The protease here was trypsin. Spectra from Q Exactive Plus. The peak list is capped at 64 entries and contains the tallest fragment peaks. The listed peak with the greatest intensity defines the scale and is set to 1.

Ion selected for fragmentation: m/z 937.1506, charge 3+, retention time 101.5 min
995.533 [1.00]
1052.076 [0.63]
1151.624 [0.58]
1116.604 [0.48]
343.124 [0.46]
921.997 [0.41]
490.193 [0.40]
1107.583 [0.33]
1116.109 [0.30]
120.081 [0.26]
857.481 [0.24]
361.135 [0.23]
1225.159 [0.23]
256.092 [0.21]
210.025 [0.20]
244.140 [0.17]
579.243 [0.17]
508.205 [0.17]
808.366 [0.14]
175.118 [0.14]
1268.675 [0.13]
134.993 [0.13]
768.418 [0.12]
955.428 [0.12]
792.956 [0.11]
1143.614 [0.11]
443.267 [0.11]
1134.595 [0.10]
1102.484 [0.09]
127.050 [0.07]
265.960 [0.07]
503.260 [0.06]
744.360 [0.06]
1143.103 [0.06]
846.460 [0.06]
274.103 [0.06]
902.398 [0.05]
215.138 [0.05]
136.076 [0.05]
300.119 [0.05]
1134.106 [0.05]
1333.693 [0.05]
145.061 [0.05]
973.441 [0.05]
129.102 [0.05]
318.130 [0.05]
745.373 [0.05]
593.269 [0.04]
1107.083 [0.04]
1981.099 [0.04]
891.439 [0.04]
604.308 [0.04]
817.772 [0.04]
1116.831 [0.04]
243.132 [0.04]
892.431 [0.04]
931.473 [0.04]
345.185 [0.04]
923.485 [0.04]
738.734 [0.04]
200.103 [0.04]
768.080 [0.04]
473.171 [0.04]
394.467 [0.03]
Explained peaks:
- 175.118: y1
- 443.267: y8^2+
- 792.956: y14^2+
- 857.481: y15^2+
- 921.997: y16^2+
- 995.533: y17^2+
- 1052.076: y18^2+
- 1116.109: y19^2+
- 1151.624: y20^2+
- 1225.159: y21^2+
- 1268.675: y22^2+
- 145.061: b1
- 274.103: b2
- 361.135: b3
- 508.205: b4
- 579.243: b5
- 1107.583: y19-NH3^2+
- 1143.103: y20-NH3^2+
- 256.092: b2-H2O
- 343.124: b3-H2O
- 490.193: b4-H2O
- 931.473: p-NH3^3+
- 200.103: internal AQ
- 215.138: internal EI-CO
- 243.132: internal EI
- 120.081: imm F
- 1116.604: y19^2+ iso1
- 1143.614: y20-NH3^2+ iso1
Interpretation: [+43.0058]-TESFAQLFEESLKEIETRPGSIVR (confidence 0.90)
Chemical formula: C123H197N33O42
Explained intensity: 75%
Cleavages seen: 12 of 23
Neutral mass: 2808.430 Da